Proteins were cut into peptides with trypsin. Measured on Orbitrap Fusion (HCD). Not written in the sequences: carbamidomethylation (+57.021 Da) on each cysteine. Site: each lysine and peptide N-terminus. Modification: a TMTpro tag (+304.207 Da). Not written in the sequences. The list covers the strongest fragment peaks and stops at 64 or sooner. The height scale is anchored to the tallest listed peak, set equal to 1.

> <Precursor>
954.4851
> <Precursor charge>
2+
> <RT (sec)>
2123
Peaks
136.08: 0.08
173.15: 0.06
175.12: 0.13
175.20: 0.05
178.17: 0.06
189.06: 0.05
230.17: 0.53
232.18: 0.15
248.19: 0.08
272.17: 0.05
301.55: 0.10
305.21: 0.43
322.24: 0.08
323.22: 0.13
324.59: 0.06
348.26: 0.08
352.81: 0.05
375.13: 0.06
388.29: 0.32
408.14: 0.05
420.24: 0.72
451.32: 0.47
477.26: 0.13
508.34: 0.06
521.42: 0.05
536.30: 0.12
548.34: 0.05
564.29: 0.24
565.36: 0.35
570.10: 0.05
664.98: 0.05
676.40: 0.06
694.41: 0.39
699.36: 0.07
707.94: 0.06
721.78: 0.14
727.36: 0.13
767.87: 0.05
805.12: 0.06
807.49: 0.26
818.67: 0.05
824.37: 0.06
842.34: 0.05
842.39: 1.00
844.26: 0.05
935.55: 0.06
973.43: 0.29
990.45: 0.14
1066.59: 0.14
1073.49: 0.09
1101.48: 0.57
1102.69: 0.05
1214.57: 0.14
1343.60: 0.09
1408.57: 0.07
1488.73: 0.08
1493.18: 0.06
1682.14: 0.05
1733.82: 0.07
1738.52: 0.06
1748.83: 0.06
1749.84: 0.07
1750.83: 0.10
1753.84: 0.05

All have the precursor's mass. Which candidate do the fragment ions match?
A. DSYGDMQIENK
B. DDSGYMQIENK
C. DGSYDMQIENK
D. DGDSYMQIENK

Selected: C, DGSYDMQIENK. Count the b and y ions that match: 14 for A, 13 for B, 16 for C and 14 for D.

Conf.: confident, 99%
Peaks accounted for: y1 +K 451.32, y2 +N 565.36, y3 +E 694.41, y4 +I 807.49, y5 +Q 935.55, y6 +M 1066.59, y10 1488.73, b1 +D 420.24, b2 +G 477.26, b3 +S 564.29, b4 +Y 727.36, b5 +D 842.39, b6 +M 973.43, b7 +Q 1101.48, b8 +I 1214.57, b9 +E 1343.60, y2-NH3 548.34, y3-H2O 676.40, b5-H2O 824.37, a3 536.30, a4 699.36, a7 1073.49, DMQ internal 375.13, Y immonium 136.08, intact tag 305.21